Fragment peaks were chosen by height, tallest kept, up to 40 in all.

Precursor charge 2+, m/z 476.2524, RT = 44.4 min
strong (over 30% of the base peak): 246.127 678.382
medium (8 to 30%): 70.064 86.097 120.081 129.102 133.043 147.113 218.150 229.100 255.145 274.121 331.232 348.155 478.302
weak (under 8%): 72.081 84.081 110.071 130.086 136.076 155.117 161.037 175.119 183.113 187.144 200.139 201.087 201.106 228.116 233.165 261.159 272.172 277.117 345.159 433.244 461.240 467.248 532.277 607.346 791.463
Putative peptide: C[+57.0215]IAEFLAK
ID confidence: 0.99
Formula: C43H70N10O12S
Monoisotopic mass: 950.4895 Da
Bond coverage: 7 of 7
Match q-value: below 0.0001
Protein: Cytochrome P450 55A2 (SMACR_06378, A0A8S8ZM84)
Neutral mass: 950.490 Da
Residues whose order the peaks leave open: none
Annotated peaks: 147.113 -> y1, 218.150 -> y2, 331.232 -> y3, 478.302 -> y4, 607.346 -> y5, 678.382 -> y6, 791.463 -> y7, 274.121 -> b2, 345.159 -> b3, 129.102 -> y1-H2O, 130.086 -> y1-NH3, 200.139 -> y2-H2O, 133.043 -> a1, 246.127 -> a2, 467.248 -> precursor-H2O++, 201.087 -> internal-AE, 233.165 -> internal-FL-CO, 261.159 -> internal-FL, 277.117 -> internal-EF, 348.155 -> internal-AEF, 461.240 -> internal-IAEF, 84.081 -> Imm-K-NH3, 86.097 -> Imm-L/I, 120.081 -> Imm-F

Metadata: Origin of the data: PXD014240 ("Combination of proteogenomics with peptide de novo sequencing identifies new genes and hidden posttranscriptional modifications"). This sample is of Sordaria macrospora origin. Recorded for this sample: strain: R19027 (wild type); genotype: wild type; genome: PRJNA391581; material: mycelium; time: 7 days; medium: BMM liquid medium; method: trypsin digestion, pH 8. Protease for the digest: trypsin.